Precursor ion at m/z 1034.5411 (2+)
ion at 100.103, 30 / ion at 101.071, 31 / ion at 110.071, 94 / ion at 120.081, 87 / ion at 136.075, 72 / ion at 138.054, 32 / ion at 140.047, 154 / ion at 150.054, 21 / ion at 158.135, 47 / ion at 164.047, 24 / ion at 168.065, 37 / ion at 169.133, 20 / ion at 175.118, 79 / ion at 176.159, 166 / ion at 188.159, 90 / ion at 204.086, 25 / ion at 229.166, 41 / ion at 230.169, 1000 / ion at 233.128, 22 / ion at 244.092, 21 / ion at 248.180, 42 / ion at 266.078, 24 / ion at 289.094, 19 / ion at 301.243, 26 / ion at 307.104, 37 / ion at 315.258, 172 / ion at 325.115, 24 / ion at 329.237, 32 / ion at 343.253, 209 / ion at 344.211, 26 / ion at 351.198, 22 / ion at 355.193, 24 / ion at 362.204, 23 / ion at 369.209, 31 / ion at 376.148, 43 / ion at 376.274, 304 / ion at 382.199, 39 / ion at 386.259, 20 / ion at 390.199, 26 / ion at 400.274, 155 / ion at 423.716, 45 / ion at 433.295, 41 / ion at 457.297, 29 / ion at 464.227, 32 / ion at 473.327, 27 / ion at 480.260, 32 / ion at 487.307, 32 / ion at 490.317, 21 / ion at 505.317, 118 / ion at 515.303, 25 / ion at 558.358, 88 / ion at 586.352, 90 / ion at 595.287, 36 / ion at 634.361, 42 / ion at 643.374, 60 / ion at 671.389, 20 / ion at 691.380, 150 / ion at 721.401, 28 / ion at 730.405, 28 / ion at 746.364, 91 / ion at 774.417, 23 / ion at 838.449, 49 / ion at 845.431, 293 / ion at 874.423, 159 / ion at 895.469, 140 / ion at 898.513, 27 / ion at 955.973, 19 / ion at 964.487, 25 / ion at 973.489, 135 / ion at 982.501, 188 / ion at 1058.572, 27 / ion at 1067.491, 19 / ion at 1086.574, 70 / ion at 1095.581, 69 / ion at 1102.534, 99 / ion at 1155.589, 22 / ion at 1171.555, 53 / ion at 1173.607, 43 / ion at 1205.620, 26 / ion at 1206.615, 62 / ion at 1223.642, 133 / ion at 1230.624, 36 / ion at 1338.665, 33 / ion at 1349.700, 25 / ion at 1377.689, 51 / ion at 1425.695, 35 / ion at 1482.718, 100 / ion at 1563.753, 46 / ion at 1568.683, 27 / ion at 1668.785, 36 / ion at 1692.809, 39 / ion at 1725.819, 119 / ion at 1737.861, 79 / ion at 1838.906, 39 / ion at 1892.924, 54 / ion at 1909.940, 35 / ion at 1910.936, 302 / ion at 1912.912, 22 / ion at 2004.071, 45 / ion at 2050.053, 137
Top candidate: (tmt)-IGWGSDQLSGFGEEK(tmt), probability 0.99
PTMs: a TMT 6/10/11-plex tag on the N-terminus and a TMT 6/10/11-plex tag on K15
Precursor mass error: -0.1 ppm
Share of listed intensity explained: 60%
Bond coverage: 14 of 14
Taxon: Nematostella vectensis
Stretches of unproven order: none
Marked peaks: 101.071 -> immonium Q, 120.081 -> immonium F, 230.169 -> cleaved tag, 244.092 -> internal-DQ, 315.258 -> a1+, 343.253 -> b1+, 376.274 -> y1+, 400.274 -> b2+, 487.307 -> y2-H2O+, 505.317 -> y2+, 558.358 -> a3+, 586.352 -> b3+, 634.361 -> y3+, 643.374 -> b4+, 691.380 -> y4+, 730.405 -> b5+, 838.449 -> y5+, 845.431 -> b6+, 895.469 -> y6+, 964.487 -> y7-H2O+, 973.489 -> b7+, 982.501 -> y7+, 1058.572 -> a8+, 1086.574 -> b8+, 1095.581 -> y8+, 1155.589 -> b9-H2O+, 1173.607 -> b9+, 1205.620 -> y9-H2O+, 1206.615 -> y9-NH3+, 1223.642 -> y9+, 1230.624 -> b10+, 1338.665 -> y10+, 1349.700 -> a11+, 1377.689 -> b11+, 1425.695 -> y11+, 1482.718 -> y12+, 1563.753 -> b13+, 1668.785 -> y13+, 1692.809 -> b14+, 1725.819 -> y14+

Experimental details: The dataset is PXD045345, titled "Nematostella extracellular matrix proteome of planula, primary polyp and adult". The sample under study is from Nematostella vectensis. Sample details: material: decellularized mesoglea (extracellular matrix). The protein sample was treated with trypsin for digestion. The mass spectrometer was Q Exactive.